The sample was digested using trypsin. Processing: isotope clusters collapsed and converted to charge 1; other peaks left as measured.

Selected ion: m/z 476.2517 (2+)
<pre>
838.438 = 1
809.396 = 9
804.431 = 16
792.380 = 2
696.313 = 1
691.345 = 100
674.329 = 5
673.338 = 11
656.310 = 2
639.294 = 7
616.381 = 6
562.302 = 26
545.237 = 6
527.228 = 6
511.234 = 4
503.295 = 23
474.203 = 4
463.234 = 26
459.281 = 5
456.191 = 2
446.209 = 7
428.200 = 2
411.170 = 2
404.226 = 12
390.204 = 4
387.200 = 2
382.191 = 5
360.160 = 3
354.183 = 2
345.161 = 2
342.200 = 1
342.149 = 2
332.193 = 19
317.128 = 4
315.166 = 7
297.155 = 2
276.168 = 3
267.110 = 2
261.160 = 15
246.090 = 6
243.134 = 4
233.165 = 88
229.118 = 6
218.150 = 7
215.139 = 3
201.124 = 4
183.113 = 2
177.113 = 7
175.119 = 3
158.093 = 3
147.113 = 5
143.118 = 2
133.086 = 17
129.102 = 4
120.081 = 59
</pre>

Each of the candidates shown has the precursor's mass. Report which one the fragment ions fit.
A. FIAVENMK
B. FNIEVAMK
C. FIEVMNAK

The answer is C.

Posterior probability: 0.99
Explained peaks: 120.081 -> imm. F; 129.102 -> y1-H2O; 147.113 -> y1; 201.124 -> y2-NH3; 215.139 -> int. IE-CO; 218.150 -> y2; 229.118 -> int. EV; 233.165 -> a2; 243.134 -> int. IE; 246.090 -> int. MN; 261.160 -> b2; 315.166 -> y3-NH3; 317.128 -> int. MNA; 332.193 -> y3; 342.149 -> int. EVM-H2O; 342.200 -> int. IEV; 345.161 -> int. VMN; 360.160 -> int. EVM; 390.204 -> b3; 446.209 -> y4-NH3; 463.234 -> y4; 474.203 -> int. EVMN; 562.302 -> y5; 673.338 -> y6-H2O; 691.345 -> y6; 804.431 -> y7